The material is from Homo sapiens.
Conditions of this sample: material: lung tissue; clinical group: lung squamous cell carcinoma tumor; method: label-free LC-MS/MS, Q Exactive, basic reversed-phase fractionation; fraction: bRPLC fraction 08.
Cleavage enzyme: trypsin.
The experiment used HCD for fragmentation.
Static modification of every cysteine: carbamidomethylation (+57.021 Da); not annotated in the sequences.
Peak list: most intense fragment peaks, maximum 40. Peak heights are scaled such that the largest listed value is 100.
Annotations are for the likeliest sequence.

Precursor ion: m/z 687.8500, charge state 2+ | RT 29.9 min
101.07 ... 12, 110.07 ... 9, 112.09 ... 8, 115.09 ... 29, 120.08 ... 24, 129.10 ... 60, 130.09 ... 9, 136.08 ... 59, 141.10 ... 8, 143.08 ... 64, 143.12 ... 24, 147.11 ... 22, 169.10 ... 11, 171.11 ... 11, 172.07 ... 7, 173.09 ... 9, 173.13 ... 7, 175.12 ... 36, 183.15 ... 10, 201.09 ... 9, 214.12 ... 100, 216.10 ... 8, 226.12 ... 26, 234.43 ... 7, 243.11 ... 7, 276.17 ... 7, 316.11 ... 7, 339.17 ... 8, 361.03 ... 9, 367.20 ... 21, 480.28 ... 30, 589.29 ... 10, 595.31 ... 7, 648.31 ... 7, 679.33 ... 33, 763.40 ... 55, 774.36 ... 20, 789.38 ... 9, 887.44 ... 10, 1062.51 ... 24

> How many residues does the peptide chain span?
Number of residues: 13.

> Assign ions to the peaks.
147.11 -> y1+ | 367.20 -> y3+ | 480.28 -> y4+ | 595.31 -> y5+ | 763.40 -> y7+ | 143.08 -> b1+ | 214.12 -> b2+ | 129.10 -> y1-H2O+ | 130.09 -> y1-NH3+ | 115.09 -> a1+ | 141.10 -> int(PA-CO) | 143.12 -> int(AV-CO) | 169.10 -> int(PA) | 171.11 -> int(AV) | 172.07 -> int(GN) | 226.12 -> int(QP) | 243.11 -> int(NQ) | 101.07 -> immonium Q | 136.08 -> immonium Y

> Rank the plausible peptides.
[Carbamyl]-VAVGNQPADIGYK (probable)

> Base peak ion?
What appears at m/z 214.12 is b2+, namely the first 2 residues (VA), charge 1+.